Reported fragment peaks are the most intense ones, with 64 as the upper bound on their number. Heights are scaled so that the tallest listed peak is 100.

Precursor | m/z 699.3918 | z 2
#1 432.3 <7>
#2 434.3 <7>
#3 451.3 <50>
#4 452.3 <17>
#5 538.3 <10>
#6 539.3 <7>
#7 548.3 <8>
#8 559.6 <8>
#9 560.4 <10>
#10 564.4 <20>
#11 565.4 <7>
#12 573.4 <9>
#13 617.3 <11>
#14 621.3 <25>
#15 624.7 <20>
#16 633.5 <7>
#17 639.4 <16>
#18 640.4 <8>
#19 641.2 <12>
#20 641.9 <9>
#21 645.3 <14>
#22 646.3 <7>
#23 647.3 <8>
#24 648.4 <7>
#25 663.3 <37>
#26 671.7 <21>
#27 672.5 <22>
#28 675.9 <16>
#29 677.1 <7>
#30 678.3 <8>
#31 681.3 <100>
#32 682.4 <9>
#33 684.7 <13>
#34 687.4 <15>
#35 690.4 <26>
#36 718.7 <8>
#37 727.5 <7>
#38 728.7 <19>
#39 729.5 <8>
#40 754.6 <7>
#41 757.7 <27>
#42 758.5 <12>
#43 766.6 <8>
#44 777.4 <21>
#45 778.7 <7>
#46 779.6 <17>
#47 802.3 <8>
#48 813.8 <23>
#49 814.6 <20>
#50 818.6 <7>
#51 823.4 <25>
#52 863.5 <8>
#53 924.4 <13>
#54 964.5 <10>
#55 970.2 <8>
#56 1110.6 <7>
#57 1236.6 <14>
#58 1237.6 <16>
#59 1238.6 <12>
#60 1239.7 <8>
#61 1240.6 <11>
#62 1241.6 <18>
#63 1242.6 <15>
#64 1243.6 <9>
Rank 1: (+304.21)-ETLEFWLR
ID confidence: 90%
Monoisotopic mass: 1396.7675 Da
Mass error: +1.1 ppm
Explained intensity: 13%
Bonds covered: 5 of 7
Taxon: Rattus norvegicus
Measured neutral mass: 1396.769 Da
What each peak is: 432.3 is y(6)++, 434.3 is b(1), 621.3 is y(4), 690.4 is precursor-H2O++, 777.4 is b(4), 863.5 is y(6), 924.4 is b(5), 964.5 is y(7), 1110.6 is b(6)

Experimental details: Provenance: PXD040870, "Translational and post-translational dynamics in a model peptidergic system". Biological source: Rattus norvegicus. Digested with trypsin. The measurements used Orbitrap Fusion Lumos as the mass spectrometer and CID for fragmentation. The fragment scans are low resolution (about ±0.5 m/z).